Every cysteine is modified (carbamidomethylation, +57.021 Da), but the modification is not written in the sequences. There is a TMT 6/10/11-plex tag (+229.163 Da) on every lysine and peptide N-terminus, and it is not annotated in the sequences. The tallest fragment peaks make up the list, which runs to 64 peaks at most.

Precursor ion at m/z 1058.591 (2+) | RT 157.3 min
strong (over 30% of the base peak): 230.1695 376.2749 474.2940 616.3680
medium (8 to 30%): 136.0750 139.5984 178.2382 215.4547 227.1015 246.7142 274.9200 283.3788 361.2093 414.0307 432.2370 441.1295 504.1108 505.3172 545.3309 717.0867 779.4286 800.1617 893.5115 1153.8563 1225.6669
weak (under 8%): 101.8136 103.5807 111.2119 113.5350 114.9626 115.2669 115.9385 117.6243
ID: MLAAYLYEVSQLEK
Probability correct: 0.99
Other candidates: none
PTMs: only the fixed ones; Calculated mass: 2115.1692 Da; Cleavages seen: 7 of 13; Organism: Felis catus; Precursor neutral mass: 2115.167 Da; Order taken from the database: L6-L12
Interpreted peaks: 136.08: Y immonium, 230.17: cleaved tag, 361.21: b1, 376.27: y1, 474.29: b2, 505.32: y2, 545.33: b3, 616.37: b4, 779.43: b5

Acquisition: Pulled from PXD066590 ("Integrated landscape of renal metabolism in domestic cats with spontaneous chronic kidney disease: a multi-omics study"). Organism: Felis catus. Conditions of this sample: material: kidney cortex. Digestion was done with trypsin. Instrument | Orbitrap Fusion Lumos.